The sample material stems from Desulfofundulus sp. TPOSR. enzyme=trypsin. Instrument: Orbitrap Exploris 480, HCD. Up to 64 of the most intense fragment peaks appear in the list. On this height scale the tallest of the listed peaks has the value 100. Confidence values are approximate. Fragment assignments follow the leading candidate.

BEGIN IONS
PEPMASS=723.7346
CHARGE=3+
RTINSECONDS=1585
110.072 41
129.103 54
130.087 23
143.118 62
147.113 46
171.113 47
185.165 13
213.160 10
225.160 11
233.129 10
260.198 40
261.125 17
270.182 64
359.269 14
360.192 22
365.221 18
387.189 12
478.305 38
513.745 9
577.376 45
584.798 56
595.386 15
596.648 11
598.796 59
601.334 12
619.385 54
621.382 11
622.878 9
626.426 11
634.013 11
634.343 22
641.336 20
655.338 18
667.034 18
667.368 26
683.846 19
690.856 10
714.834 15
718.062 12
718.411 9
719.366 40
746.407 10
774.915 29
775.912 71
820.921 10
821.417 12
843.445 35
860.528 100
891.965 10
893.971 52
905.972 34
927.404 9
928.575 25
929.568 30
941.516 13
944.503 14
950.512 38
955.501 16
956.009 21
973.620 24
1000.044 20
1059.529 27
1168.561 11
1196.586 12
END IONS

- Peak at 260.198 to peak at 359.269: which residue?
  The residue matching the gap of 99.071 is valine (V), residue mass 99.068.

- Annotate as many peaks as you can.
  {"147.11": "y(1)", "260.20": "y(2)", "359.27": "y(3)", "619.39": "y(5)", "860.53": "y(8)", "973.62": "y(9)", "746.41": "y(13) 2+", "774.92": "y(14) 2+", "843.45": "y(15) 2+", "893.97": "y(16) 2+", "950.51": "y(17) 2+", "634.01": "y(17) 3+", "1000.04": "y(18) 2+", "667.03": "y(18) 3+", "171.11": "b(2)", "270.18": "b(3)", "621.38": "b(6)", "944.50": "b(9)", "1059.53": "b(10)", "1196.59": "b(11)", "598.80": "b(11) 2+", "655.34": "b(12) 2+", "683.85": "b(13) 2+", "719.37": "b(14) 2+", "775.91": "b(15) 2+", "905.97": "b(17) 2+", "955.50": "b(18) 2+", "129.10": "y(1)-H2O", "130.09": "y(1)-NH3", "941.52": "y(17)-H2O 2+", "143.12": "a(2)", "718.06": "precursor-NH3 3+", "185.17": "IV-CO internal", "213.16": "IV internal", "233.13": "PY-CO internal", "261.13": "PY internal", "360.19": "PYV internal", "110.07": "immonium H", "634.34": "y(17) 3+ 13C", "667.37": "y(18) 3+ 13C", "956.01": "b(18) 2+ 13C"}

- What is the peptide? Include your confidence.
  1. GIVLTHGHEDHIGALPYVLK: high, 99%